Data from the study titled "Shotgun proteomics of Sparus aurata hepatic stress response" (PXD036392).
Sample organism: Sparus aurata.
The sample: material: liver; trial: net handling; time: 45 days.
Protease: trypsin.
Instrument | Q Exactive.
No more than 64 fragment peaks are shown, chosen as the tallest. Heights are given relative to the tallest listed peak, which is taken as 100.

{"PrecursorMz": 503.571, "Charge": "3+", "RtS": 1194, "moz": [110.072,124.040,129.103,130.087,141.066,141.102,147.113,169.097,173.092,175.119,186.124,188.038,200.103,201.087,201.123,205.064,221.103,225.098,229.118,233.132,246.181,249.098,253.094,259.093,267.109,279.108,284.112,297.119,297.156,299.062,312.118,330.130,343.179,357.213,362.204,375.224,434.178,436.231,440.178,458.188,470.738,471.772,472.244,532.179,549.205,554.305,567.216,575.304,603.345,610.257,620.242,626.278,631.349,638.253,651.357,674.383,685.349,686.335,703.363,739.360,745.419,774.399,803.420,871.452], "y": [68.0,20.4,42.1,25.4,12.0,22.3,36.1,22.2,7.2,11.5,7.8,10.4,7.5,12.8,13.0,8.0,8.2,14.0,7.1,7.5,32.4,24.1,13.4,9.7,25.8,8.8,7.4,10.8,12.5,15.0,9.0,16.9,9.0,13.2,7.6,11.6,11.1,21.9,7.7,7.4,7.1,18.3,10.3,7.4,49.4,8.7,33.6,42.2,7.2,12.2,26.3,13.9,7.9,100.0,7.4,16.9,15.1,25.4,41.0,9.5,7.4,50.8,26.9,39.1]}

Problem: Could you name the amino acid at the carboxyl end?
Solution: Lysine, symbol K.

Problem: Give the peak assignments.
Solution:
147.113 y1 +K
246.181 y2 +V
375.224 y3 +E
575.304 y5 +AE
703.363 y6 +Q
774.399 y7 +A
871.452 y8 +P
436.231 y8++
267.109 b2 +EH
567.216 b5 +GQD
284.112 b5++
638.253 b6 +A
129.103 y1-H2O
130.087 y1-NH3
357.213 y3-H2O
685.349 y6-H2O
686.335 y6-NH3
343.179 y6-H2O++
249.098 b2-H2O
434.178 b4-H2O
549.205 b5-H2O
620.242 b6-H2O
610.257 a6
141.102 int(AP-CO)
169.097 int(AP)
173.092 int(AE-CO)
200.103 int(AQ)
201.087 int(AE)
201.123 int(EV-CO)
229.118 int(EV)
259.093 int(EE)
297.156 int(PAQ)
312.118 int(AEE-H2O)
330.130 int(AEE)
458.188 int(QAEE)
626.278 int(PAQAEE)
110.072 imm(H)

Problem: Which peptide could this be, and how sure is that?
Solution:
* EHGQDAPAQAEEVK, 99%

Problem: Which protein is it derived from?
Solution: Heteroous nuclear ribonucleoprotein U like 1 (HNRNPUL1, A0A671XLI7), residues 214 to 227.

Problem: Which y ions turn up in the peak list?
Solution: y1, y2, y3, y5, y6, y7 and y8.